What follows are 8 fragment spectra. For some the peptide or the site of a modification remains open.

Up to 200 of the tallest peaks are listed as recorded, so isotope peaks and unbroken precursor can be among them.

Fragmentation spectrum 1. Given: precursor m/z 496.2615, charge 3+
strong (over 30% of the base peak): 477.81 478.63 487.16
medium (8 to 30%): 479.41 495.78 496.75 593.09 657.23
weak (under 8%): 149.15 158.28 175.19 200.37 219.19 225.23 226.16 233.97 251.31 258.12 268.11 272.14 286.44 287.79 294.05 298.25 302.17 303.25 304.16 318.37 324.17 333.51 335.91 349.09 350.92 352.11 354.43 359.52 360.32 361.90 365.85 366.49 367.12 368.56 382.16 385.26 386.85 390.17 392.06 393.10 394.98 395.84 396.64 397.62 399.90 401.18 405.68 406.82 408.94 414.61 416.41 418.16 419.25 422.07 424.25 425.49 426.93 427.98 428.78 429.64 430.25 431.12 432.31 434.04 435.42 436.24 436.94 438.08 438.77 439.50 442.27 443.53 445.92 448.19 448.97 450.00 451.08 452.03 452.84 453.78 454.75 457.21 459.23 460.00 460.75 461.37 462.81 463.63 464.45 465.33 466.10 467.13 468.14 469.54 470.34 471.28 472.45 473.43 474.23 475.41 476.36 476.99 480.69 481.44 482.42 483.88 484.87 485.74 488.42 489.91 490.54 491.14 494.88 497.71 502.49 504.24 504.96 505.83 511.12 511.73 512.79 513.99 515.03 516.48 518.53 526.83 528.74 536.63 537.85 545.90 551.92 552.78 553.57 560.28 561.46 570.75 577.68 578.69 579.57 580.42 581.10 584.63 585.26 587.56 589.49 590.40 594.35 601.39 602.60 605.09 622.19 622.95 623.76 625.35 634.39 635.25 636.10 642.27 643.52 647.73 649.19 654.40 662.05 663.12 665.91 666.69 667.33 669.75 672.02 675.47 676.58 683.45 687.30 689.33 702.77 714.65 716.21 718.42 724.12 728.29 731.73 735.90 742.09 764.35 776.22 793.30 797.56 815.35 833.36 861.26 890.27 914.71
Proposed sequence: not identified

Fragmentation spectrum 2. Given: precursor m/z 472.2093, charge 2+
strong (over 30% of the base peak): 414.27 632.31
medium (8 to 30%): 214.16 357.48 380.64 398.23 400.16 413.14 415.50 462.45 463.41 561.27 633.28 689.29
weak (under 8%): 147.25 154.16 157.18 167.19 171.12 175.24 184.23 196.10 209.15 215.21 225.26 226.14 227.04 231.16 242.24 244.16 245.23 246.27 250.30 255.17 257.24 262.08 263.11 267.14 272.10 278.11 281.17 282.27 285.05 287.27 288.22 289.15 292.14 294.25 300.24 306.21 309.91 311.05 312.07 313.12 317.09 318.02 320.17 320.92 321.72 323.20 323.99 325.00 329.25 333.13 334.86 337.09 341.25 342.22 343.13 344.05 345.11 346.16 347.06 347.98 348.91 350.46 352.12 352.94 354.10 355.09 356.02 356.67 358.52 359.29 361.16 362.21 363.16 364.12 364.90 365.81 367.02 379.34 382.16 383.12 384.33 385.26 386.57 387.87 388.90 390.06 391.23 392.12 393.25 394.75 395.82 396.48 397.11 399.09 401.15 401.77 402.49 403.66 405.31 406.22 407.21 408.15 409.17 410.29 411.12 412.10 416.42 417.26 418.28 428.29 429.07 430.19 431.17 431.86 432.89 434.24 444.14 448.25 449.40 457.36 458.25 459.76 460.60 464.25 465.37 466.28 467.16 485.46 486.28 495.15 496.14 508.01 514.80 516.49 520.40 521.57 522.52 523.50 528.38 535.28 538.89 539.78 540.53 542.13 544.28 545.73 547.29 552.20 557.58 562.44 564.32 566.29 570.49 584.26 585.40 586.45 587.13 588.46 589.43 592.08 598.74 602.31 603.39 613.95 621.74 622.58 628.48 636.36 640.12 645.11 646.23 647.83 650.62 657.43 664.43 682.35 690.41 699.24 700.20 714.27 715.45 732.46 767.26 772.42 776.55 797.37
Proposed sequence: S(+79.97)SGALSVDK
P(correct): 0.85
Could also be: SS(+79.97)GALSVDK, probability 0.15
Peaks accounted for, taking the likeliest candidate: 632.31 is y6 | 463.41 is parent-H2O^2+ | 214.16 is b3-H3PO4 | 561.27 is y5 | 398.23 is b5-H3PO4 | 633.28 is y6 13C | 689.29 is y7 | 262.08 is y2 | 383.12 is b4 | 361.16 is y3 | 562.44 is y5 13C | 544.28 is y5-NH3 | 448.25 is y4 | 399.09 is b5-H3PO4 13C | 699.24 is b8-H3PO4 | 285.05 is b4-H3PO4 | 496.14 is b5 | 690.41 is y7 13C | 449.40 is y4 13C

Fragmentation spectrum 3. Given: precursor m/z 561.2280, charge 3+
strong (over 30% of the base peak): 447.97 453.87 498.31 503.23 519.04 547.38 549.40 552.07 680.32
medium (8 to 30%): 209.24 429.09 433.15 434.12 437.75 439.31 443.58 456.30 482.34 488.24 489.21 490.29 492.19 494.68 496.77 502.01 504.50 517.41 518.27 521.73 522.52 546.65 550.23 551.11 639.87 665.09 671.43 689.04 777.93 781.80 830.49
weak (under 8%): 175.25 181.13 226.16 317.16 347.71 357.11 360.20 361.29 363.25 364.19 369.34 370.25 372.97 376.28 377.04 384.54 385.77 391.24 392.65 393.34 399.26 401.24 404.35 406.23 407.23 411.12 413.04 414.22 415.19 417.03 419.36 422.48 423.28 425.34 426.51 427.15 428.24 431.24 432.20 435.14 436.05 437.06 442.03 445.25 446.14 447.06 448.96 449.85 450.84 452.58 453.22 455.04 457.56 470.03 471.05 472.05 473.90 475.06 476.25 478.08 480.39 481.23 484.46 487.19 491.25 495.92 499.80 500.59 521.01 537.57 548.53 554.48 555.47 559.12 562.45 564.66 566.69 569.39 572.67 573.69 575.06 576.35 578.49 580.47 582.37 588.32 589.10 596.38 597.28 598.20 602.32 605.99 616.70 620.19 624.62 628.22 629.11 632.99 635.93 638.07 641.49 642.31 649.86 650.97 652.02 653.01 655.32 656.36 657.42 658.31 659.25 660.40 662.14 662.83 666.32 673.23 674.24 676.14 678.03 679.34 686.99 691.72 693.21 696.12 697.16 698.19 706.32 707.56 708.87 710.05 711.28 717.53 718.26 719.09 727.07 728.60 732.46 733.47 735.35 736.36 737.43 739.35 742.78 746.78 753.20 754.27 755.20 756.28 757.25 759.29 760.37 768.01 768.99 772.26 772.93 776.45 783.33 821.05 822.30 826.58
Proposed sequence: no confident match

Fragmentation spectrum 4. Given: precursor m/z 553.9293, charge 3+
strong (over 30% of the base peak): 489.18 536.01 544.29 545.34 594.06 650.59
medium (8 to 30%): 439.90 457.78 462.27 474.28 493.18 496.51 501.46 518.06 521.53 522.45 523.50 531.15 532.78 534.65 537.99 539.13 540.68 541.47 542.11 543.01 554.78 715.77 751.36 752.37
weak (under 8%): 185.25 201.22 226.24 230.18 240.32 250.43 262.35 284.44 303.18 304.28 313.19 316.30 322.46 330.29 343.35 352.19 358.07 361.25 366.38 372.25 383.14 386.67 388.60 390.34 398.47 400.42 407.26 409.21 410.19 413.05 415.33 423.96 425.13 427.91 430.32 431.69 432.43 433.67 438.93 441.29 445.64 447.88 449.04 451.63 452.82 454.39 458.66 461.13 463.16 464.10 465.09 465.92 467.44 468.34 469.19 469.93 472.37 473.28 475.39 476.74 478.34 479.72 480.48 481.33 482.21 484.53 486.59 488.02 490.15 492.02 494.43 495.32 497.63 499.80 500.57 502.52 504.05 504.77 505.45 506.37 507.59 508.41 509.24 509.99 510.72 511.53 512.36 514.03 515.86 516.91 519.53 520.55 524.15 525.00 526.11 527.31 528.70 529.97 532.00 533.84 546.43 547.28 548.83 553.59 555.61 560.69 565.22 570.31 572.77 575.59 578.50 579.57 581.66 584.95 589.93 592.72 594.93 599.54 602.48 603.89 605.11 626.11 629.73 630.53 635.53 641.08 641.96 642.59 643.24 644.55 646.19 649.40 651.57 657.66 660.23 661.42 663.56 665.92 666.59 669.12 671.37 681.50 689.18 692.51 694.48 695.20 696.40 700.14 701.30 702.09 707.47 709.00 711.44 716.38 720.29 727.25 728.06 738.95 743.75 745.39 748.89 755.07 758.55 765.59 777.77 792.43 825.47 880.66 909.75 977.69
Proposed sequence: unidentified

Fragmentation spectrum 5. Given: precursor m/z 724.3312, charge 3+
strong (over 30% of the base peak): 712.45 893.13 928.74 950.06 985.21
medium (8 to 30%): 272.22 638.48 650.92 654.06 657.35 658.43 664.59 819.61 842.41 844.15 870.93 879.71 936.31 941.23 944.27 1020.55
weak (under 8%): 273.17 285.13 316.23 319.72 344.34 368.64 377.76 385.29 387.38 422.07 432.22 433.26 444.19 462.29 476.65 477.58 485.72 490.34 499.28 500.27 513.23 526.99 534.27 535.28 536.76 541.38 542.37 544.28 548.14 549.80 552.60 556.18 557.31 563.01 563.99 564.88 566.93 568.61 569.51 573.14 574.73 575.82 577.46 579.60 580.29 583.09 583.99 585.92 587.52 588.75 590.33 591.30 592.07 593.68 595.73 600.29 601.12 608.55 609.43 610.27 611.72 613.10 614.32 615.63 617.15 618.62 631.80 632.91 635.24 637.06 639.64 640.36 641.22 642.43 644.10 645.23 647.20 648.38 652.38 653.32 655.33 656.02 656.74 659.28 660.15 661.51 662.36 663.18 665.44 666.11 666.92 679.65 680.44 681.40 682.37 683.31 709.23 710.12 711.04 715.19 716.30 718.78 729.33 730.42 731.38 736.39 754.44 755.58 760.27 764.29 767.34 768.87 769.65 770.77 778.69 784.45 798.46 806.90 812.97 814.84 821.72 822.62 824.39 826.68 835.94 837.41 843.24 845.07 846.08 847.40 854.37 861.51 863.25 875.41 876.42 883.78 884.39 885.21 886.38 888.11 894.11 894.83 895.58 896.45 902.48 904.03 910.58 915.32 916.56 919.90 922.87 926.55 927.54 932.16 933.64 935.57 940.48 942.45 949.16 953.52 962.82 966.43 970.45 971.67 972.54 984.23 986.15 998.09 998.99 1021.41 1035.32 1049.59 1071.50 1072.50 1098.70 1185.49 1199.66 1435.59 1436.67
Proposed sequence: MALAFTEQEEREPPSLS(+79.97)R
P(correct): 0.55
Could also be: MALAFTEQEEREPPS(+79.97)LSR, probability 0.45
Peaks accounted for, taking the likeliest candidate: 950.06 is b17-H3PO4^2+ | 893.13 is y14^2+ | 928.74 is y15^2+ | 985.21 is y16^2+ | 844.15 is y14-H3PO4^2+ | 638.48 is y6-H3PO4 | 936.31 is y16-H3PO4^2+ | 879.71 is y15-H3PO4^2+ | 819.61 is y13^2+ | 657.35 is y16^3+ | 654.06 is b11^2+ | 1020.55 is y17^2+ | 316.23 is b3 | 635.24 is b6 | 639.64 is y6-H3PO4 13C | 541.38 is y5-H3PO4 | 534.27 is b5 | 1435.59 is b12 | 764.29 is b7 | 1436.67 is b12 13C

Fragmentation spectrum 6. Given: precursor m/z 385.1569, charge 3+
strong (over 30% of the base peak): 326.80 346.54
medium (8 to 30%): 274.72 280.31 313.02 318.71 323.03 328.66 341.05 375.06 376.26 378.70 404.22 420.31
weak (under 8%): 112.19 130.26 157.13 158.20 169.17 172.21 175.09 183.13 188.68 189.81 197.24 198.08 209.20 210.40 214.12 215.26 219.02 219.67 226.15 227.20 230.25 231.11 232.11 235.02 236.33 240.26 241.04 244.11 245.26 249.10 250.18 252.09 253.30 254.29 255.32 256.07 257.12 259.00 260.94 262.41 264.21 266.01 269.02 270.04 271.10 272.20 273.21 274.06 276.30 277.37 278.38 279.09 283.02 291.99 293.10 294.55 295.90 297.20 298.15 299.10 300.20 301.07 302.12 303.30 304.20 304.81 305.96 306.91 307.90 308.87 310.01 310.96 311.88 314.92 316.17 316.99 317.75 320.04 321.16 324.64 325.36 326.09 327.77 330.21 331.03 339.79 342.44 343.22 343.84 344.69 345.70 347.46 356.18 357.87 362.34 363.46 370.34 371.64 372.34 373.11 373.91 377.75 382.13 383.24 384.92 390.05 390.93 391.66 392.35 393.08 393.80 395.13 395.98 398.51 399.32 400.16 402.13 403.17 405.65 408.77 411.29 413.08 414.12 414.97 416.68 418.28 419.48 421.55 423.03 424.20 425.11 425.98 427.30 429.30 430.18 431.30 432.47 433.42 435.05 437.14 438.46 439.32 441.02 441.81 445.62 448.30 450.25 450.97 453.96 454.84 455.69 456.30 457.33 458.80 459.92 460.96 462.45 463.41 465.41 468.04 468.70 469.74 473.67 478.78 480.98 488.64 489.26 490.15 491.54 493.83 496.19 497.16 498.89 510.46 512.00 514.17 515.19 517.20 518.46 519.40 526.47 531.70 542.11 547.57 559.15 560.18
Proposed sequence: not identified

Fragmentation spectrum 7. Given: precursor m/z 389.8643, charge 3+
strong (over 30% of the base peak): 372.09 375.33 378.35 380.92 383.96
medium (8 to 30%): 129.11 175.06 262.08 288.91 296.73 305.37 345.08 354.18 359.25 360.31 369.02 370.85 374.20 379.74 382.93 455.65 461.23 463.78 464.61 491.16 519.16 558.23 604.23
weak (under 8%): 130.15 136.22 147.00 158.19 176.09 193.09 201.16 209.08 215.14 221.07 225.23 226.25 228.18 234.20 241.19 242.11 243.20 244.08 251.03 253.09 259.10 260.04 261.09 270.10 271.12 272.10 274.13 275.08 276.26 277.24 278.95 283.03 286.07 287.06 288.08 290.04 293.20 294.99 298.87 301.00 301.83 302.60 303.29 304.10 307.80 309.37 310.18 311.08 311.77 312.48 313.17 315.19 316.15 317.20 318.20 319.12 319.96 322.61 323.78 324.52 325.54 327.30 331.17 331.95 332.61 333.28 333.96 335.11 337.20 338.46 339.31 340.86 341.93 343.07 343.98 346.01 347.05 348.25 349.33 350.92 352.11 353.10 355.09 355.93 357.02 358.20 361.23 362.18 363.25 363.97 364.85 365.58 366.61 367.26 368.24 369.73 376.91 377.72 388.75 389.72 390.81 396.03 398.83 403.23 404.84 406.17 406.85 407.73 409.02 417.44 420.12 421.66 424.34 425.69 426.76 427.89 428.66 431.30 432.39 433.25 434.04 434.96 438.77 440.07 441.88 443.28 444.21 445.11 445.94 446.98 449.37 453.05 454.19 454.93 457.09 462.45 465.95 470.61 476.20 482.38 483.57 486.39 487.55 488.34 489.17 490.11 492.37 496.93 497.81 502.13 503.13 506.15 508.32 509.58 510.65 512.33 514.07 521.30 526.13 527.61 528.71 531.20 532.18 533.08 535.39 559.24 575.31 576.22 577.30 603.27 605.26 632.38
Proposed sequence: KPS(+79.97)AKPTGSSK
P(correct): 0.80
Peaks accounted for: 383.96 is parent-H2O^3+ | 375.33 is b8-H3PO4^2+ | 378.35 is y4 | 345.08 is b6^2+ | 129.11 is y1-H2O | 288.91 is y6^2+ | 226.25 is b2

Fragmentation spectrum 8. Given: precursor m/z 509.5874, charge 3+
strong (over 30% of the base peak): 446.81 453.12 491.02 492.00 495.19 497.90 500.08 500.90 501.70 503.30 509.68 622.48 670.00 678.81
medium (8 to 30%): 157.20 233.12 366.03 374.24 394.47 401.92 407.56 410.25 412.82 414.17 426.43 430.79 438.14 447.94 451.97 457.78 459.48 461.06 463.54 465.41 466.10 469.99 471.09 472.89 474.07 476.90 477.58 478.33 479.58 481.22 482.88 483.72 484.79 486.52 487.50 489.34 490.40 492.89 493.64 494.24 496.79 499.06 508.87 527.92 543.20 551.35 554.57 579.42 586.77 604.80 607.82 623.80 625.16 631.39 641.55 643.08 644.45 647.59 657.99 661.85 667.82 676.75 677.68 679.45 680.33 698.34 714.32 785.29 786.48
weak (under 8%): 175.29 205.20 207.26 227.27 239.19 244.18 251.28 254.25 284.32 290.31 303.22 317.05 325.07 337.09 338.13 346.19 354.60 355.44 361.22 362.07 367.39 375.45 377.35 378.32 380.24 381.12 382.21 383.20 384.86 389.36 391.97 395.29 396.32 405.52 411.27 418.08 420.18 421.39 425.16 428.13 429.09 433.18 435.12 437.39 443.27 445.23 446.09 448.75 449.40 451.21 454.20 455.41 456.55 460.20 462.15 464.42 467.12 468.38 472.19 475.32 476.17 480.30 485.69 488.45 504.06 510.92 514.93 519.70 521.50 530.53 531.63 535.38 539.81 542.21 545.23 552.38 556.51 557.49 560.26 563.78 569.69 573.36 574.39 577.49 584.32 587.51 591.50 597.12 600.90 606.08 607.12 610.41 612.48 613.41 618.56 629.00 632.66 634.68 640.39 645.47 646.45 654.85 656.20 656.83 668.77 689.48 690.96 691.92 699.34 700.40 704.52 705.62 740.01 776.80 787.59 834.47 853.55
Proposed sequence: AVLGPVPLT(+79.97)RTS(+79.97)R
P(correct): 0.50
Could also be: AVLGPVPLT(+79.97)RT(+79.97)SR, probability 0.25; AVLGPVPLTRT(+79.97)S(+79.97)R, probability 0.15
Peaks accounted for, taking the likeliest candidate: 678.81 is y11^2+ | 453.12 is y11^3+ | 622.48 is y10^2+ | 446.81 is y7-H3PO4^2+ or y6^2+ | 374.24 is b8^2+ | 438.14 is b5 or y6-H2O^2+ | 244.18 is y2-H3PO4

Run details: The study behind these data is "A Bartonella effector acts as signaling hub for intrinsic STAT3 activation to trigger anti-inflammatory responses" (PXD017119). The sample under study is from Mus musculus. Mass spectrometer: LTQ Orbitrap Elite. Fragment tolerance: 0.5 m/z.